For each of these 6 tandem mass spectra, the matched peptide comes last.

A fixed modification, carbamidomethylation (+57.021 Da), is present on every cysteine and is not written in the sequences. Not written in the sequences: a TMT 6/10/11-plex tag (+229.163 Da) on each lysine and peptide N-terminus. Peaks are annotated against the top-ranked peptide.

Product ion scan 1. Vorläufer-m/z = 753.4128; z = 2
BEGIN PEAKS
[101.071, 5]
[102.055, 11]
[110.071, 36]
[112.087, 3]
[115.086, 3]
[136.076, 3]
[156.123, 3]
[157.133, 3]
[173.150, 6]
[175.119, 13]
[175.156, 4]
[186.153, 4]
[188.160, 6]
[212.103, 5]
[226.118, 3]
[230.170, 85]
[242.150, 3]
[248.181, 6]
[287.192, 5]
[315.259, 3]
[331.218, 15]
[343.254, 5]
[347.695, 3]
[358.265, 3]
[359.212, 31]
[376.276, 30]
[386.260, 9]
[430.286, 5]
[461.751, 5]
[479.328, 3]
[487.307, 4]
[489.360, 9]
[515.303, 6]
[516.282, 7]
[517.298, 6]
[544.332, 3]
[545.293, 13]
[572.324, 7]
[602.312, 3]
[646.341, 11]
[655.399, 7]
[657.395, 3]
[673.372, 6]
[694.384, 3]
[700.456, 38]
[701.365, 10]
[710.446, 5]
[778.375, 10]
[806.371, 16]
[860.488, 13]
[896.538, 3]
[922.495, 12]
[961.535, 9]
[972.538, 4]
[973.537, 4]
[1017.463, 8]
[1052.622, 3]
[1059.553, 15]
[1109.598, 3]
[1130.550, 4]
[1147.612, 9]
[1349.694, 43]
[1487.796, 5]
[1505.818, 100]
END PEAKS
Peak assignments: precursor = 1505.818 | tag ion = 230.170 | y4 = 700.456 | b1 = 359.212 | y1 = 376.276 | b4 = 806.371 | a1 = 331.218 | y5 = 860.488 | b2 = 545.293 | imm(E) = 102.055 | b3 = 646.341 | a4 = 778.375 | y2 = 489.360 | y6 = 961.535 | y7 = 1147.612 | b6 = 1017.463 | a2 = 517.298 | b7 = 1130.550 | y1-H2O = 358.265
Peptide: EWTCPNLK (confidence 99%)
Formula: C62[13C]8H110N14[15N]2O18S | Calculated mass: 1504.8114 Da | Mass error: -0.2 ppm | Explained intensity: 58% | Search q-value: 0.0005 | Precursor neutral mass: 1504.811 Da

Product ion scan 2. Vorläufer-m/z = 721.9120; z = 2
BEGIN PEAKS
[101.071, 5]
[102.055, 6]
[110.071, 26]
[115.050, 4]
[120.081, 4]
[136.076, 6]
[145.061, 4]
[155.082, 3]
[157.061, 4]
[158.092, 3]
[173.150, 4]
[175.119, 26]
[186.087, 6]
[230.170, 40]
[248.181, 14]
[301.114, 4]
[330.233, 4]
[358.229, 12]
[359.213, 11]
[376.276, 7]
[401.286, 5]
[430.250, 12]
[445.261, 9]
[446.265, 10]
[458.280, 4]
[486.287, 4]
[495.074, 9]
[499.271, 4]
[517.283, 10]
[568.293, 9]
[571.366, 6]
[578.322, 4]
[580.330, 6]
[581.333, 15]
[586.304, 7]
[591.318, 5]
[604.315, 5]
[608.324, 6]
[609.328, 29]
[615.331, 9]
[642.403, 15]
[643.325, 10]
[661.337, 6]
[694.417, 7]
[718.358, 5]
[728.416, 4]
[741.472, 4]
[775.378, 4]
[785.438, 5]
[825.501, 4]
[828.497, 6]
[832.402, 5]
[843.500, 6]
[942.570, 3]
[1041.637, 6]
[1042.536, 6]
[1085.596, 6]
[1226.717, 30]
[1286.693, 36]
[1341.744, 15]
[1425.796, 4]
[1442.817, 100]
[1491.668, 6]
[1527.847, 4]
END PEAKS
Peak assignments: precursor = 1442.817 | tag ion = 230.170 | y1 = 175.119 | b1 = 358.229 | b3 = 615.331 | b7 = 1042.536 | y7 = 828.497 | y9 = 1085.596 | imm(E) = 102.055 | imm(Q) = 101.071 | y3 = 401.286 | b5 = 785.438 | a1 = 330.233 | b4 = 728.416 | b2 = 486.287 | y1-NH3 = 158.092
Peptide: QQELGQELLR (confidence 90%)
Formula: C59[13C]4H108N17[15N]O20 | Calculated mass: 1441.8092 Da | Mass error: +0.2 ppm | Explained intensity: 37% | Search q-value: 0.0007 | Precursor neutral mass: 1441.809 Da

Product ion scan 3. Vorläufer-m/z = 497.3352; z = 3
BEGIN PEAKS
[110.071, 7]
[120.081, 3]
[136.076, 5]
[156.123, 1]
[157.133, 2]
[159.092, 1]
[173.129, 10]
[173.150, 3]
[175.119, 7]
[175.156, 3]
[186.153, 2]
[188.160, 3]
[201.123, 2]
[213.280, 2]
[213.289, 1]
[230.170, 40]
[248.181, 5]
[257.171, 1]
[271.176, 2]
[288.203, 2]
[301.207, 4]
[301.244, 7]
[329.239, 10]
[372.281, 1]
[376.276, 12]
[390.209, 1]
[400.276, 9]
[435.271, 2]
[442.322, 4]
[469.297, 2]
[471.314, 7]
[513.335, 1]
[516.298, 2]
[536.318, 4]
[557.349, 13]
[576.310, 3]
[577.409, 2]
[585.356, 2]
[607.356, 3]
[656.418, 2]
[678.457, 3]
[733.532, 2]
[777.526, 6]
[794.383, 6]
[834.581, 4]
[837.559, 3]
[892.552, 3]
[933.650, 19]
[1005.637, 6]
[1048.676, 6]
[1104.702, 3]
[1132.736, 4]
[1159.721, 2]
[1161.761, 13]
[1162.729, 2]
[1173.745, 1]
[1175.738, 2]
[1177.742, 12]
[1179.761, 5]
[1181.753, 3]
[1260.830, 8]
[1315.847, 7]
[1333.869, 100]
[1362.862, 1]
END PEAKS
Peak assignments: tag ion = 230.170 | y4 = 933.650 | y6 = 1161.761 | b3 = 557.349 | y1 = 376.276 | b1 = 329.239 | a1 = 301.244 | y5 = 1048.676 | y3 = 834.581 | b2 = 442.322 | y2 = 733.532 | b4 = 656.418
Peptide: VLDVTKK (confidence 99%)
Formula: C60[13C]12H127N12[15N]3O17 | Calculated mass: 1488.9848 Da | Mass error: -0.7 ppm | Explained intensity: 31% | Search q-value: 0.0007 | Precursor neutral mass: 1488.984 Da

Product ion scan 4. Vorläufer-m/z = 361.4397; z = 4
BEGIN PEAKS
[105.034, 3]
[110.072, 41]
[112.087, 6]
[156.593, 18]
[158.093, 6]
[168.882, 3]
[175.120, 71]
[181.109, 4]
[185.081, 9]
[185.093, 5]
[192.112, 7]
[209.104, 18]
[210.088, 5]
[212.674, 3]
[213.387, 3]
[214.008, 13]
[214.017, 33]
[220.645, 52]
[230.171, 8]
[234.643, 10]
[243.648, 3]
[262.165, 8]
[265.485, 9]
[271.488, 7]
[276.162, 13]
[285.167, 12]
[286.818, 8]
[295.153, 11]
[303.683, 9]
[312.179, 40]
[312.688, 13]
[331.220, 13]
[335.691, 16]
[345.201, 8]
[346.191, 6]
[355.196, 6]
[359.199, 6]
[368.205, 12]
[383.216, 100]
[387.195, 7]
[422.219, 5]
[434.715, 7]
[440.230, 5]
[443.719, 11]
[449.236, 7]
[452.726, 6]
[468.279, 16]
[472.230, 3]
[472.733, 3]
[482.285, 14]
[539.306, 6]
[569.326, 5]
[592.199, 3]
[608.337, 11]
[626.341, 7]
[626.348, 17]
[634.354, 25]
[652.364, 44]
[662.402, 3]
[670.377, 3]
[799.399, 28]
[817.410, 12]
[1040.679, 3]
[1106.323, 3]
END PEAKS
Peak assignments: y3 = 383.216 | y1 = 175.120 | b4-H2O = 652.364 | imm(H) = 110.072 | y2 = 312.179 | b5-H2O = 799.399 | internal-AH = 209.104 | y2^2 = 156.593 | b4^2 = 335.691 | b2 = 468.279 | y4 = 482.285 | b1 = 331.220 | b3-H2O^2 = 276.162 | b5 = 817.410 | b3^2 = 285.167 | y2-NH3 = 295.153 | b6-H2O^2 = 443.719 | b2^2 = 234.643 | tag ion = 230.171 | y3^2 = 192.112 | y6 = 626.341 | y7^2 = 387.195 | y1-NH3 = 158.093 | b6^2 = 452.726 | y5 = 539.306 | imm(R-NH3) = 112.087 | b3 = 569.326 | internal-AH-CO = 181.109 | b7-H2O^2 13C = 472.733 | b4 = 670.377 | b7-H2O^2 = 472.230
Peptide: THTTM[Oxidation]SGVAHR (confidence 99%)
Formula: C56[13C]4H100N19[15N]O19S | Calculated mass: 1441.7299 Da | Mass error: -0.1 ppm | Explained intensity: 64% | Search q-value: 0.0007 | Precursor neutral mass: 1441.730 Da

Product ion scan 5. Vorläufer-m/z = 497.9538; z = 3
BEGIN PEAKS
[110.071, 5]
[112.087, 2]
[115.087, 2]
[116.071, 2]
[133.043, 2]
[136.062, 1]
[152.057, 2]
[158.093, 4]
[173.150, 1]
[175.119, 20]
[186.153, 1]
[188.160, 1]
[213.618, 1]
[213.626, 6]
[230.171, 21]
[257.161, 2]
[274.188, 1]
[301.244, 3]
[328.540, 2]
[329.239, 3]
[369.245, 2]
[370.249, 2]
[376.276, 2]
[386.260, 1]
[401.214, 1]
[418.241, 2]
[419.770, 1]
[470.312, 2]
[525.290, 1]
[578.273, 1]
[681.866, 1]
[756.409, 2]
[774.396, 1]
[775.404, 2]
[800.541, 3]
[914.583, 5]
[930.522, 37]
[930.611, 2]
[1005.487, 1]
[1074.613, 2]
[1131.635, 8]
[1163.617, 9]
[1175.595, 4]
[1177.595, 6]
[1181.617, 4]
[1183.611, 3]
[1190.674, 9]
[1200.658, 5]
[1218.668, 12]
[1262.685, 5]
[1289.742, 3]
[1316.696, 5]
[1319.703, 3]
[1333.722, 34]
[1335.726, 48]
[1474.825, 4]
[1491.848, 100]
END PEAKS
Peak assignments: precursor = 1491.848 | tag ion = 230.171 | y1 = 175.119 | b7 = 1218.668 | a7 = 1190.674 | y8 = 1163.617 | b6 = 1131.635 | b4 = 914.583 | b7-H2O = 1200.658 | y1-NH3 = 158.093 | a1 = 301.244 | b3 = 800.541 | b1 = 329.239 | imm(R-NH3) = 112.087 | imm(C(cam)) = 133.043 | b5 = 1074.613 | y2-NH3 = 257.161 | y4 = 418.241 | y5 = 578.273 | y2 = 274.188 | y7^2 = 525.290 | y4-NH3 = 401.214
Peptide: VNKNCGSVR (confidence 99%)
Formula: C56[13C]8H112N18[15N]2O18S | Calculated mass: 1490.8393 Da | Mass error: +0.2 ppm | Explained intensity: 52% | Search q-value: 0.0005 | Precursor neutral mass: 1490.840 Da

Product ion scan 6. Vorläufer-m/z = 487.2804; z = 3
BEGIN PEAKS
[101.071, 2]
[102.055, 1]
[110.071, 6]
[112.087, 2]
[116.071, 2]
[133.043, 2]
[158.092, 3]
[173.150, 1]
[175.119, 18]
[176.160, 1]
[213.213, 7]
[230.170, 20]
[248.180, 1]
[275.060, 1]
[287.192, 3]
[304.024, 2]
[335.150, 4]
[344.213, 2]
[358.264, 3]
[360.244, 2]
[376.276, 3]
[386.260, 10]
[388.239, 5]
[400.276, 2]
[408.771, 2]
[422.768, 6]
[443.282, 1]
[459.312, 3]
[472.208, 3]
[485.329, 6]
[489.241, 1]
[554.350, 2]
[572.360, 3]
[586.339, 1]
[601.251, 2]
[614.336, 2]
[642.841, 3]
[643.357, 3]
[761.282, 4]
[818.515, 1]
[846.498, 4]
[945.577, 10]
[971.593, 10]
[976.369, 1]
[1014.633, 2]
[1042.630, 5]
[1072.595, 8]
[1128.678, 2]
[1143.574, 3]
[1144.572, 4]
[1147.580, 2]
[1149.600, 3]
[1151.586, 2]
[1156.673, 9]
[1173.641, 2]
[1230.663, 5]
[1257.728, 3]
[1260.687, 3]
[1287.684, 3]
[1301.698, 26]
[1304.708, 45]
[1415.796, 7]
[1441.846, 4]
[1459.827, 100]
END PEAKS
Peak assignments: precursor = 1459.827 | tag ion = 230.170 | y1 = 175.119 | b5 = 971.593 | b7 = 1156.673 | y7 = 1072.595 | b6 = 1042.630 | b2 = 388.239 | y5 = 846.498 | b8^2 = 643.357 | y1-NH3 = 158.092 | b1 = 287.192 | b4 = 614.336 | a7 = 1128.678 | imm(R-NH3) = 112.087 | a2 = 360.244 | y8 = 1173.641 | a6 = 1014.633 | imm(E) = 102.055 | a4 = 586.339 | y4 = 489.241
Peptide: GTPEKANER (confidence 99%)
Formula: C56[13C]8H108N16[15N]2O20 | Calculated mass: 1458.8196 Da | Mass error: -0.2 ppm | Explained intensity: 50% | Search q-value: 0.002 | Precursor neutral mass: 1458.819 Da

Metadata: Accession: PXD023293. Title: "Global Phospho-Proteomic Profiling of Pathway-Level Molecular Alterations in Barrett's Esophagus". Organism(s): Homo sapiens. Proteolysis: trypsin. The spectra were recorded on Q Exactive HF-X. The software merged each recognised isotope cluster into one peak at charge 1.